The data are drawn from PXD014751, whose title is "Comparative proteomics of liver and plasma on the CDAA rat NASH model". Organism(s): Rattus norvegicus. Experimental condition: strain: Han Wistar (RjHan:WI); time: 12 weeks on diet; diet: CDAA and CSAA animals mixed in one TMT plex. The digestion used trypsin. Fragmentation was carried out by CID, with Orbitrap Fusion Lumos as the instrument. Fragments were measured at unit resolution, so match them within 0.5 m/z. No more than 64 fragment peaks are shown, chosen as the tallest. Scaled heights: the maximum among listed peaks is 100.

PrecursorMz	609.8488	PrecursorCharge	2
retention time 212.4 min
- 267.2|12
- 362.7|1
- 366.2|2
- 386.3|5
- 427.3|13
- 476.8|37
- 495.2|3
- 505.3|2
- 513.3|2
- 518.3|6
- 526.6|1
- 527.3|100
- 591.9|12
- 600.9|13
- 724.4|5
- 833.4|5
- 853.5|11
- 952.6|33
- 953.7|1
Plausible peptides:
- [+229.1629]-GVPQIEVTF - almost certain, 99%
Modifications: a TMT 6/10/11-plex tag on the N-terminus
Molecular formula: C54[13C]4H92N11[15N]O16
Calculated monoisotopic mass: 1217.6859 Da
Observed mass: 1217.683 Da
Cleavage: one end was not made by the enzyme
Ions assigned: 267.2 is y2; 366.2 is y3; 386.3 is b2; 495.2 is y4; 600.9 is precursor-18^2; 724.4 is b5; 833.4 is y7; 853.5 is b6; 952.6 is b7; 953.7 is b7 iso1